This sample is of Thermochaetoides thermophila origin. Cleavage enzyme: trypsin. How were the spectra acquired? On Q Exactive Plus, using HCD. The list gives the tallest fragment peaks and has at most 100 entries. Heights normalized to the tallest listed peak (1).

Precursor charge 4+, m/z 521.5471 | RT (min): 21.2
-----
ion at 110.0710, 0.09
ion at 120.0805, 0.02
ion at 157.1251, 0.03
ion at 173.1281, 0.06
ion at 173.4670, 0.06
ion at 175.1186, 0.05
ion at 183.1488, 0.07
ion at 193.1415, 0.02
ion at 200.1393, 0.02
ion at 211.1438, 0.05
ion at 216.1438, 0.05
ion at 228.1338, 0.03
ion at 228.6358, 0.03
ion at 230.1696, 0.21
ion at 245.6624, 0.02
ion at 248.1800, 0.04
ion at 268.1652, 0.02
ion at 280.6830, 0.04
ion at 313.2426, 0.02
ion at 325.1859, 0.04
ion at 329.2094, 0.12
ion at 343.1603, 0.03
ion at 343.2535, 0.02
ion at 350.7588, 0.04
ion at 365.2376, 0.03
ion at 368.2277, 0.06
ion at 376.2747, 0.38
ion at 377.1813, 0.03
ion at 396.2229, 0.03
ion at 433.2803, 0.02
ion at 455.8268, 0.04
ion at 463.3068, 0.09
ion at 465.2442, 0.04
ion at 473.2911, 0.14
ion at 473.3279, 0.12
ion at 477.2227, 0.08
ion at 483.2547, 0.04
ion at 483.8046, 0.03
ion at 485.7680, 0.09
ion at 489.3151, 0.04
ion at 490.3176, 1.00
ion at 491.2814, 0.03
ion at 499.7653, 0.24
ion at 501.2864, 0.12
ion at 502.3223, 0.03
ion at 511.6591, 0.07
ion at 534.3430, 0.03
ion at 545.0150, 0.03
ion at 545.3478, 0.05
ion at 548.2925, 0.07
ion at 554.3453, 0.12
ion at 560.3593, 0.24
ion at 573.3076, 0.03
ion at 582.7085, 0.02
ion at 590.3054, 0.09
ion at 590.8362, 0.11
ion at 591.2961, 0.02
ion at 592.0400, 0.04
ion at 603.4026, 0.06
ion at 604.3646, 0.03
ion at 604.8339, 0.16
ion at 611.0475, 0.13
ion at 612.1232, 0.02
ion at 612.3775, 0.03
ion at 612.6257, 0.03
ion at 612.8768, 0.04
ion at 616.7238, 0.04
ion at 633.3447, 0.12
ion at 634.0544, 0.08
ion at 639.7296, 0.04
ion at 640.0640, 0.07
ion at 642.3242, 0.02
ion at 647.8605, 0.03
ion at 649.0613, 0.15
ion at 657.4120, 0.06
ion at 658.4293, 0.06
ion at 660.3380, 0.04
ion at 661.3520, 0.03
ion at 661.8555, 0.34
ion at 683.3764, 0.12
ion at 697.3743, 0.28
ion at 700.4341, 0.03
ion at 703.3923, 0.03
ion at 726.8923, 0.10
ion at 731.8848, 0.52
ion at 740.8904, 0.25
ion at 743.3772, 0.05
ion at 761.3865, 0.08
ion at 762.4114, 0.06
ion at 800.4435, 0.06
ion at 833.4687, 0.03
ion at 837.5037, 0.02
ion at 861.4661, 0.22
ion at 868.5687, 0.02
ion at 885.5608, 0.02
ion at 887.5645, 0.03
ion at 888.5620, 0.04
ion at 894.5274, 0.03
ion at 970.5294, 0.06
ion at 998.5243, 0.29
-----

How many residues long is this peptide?
It contains 15 residues.

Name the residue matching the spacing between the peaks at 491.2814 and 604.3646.
The interval measures 113.0832 and matches leucine or isoleucine (L/I), residue mass 113.0841.

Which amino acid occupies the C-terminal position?
Lysine, K.

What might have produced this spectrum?
(tmt)-FNLQEHPLGGASINK(tmt)
Confidence: 0.99

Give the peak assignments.
- 376.2747: y(1)
- 490.3176: y(2)
- 245.6624: y(2) 2+
- 603.4026: y(3)
- 491.2814: b(2)
- 604.3646: b(3)
- 861.4661: b(5)
- 998.5243: b(6)
- 499.7653: b(6) 2+
- 548.2925: b(7) 2+
- 604.8339: b(8) 2+
- 633.3447: b(9) 2+
- 661.8555: b(10) 2+
- 697.3743: b(11) 2+
- 740.8904: b(12) 2+
- 473.2911: y(2)-NH3
- 731.8848: b(12)-H2O 2+
- 833.4687: a(5)
- 970.5294: a(6)
- 183.1488: int(PL-CO)
- 200.1393: int(NL-CO)
- 211.1438: int(PL)
- 228.1338: int(NL)
- 268.1652: int(PLG)
- 325.1859: int(PLGG)
- 396.2229: int(PLGGA)
- 483.2547: int(PLGGAS)
- 110.0710: imm H
- 120.0805: imm F
- 230.1696: tag ion
Another precursor seems to contribute: (tmt)-ITTIPLR, charge 2, m/z 521.84; its peaks: y(1) 175.1186, b(3) 545.3478, b(4) 658.4293, y(6) 700.4341, b(6) 868.5687